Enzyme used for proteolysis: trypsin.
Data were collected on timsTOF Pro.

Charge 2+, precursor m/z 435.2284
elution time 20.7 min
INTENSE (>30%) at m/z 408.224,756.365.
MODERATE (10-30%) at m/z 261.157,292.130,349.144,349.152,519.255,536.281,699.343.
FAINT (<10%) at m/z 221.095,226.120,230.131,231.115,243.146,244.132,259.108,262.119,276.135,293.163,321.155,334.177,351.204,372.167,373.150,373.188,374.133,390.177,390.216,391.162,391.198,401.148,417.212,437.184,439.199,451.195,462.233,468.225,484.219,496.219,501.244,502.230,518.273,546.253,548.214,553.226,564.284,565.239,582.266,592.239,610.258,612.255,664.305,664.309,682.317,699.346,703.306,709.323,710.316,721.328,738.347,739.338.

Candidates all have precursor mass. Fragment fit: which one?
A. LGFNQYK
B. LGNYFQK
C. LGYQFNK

LGYQFNK, choice C. Matches (b and y ions) = 2 for A, 2 for B and 7 for C.

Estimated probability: 0.99
Identified fragments: 243.146 y2-H2O, 244.132 y2-NH3, 261.157 y2, 262.119 FN internal, 276.135 QF internal, 292.130 YQ internal, 334.177 b3, 349.152 GYQ internal, 390.177 QFN internal, 390.216 y3-H2O, 391.198 y3-NH3, 408.224 y3, 439.199 YQF internal, 462.233 b4, 496.219 GYQF internal, 518.273 y4-H2O, 519.255 y4-NH3, 536.281 y4, 682.317 y5-NH3, 699.346 y5, 739.338 y6-NH3, 756.365 y6